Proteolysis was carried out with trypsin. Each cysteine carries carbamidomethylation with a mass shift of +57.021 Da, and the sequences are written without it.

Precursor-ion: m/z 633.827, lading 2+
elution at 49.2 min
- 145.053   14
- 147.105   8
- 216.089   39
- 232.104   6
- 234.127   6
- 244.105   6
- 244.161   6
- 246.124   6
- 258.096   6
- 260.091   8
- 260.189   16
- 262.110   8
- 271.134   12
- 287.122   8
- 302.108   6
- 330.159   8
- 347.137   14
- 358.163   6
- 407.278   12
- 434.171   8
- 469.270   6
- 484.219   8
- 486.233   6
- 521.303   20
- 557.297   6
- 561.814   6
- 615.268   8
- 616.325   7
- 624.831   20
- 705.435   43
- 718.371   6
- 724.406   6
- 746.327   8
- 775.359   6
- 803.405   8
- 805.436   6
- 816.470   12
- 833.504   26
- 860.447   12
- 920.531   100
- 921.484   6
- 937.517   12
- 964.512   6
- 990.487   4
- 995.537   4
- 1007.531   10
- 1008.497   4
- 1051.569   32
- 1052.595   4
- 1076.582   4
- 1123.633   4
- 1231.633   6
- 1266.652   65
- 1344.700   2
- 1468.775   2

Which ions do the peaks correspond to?
260.189 y2 | 407.278 y3 | 521.303 y4 | 705.435 y6 | 833.504 y7 | 920.531 y8 | 1051.569 y9 | 561.814 y10++ | 347.137 b4 | 434.171 b5 | 746.327 b8 | 816.470 y7-NH3 | 615.268 b7-H2O | 718.371 a8 | 624.831 p-H2O++ | 1266.652 p

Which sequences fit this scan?
#1 SGAMSQALNFIK, 0.99

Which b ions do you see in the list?
b4, b5 and b8.

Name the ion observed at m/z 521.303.
The annotation at m/z 521.303 is y4, which stands for the last 4 residues (NFIK), charge 1+.

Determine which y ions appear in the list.
y2, y3, y4, y6, y7, y8, y9 and y10.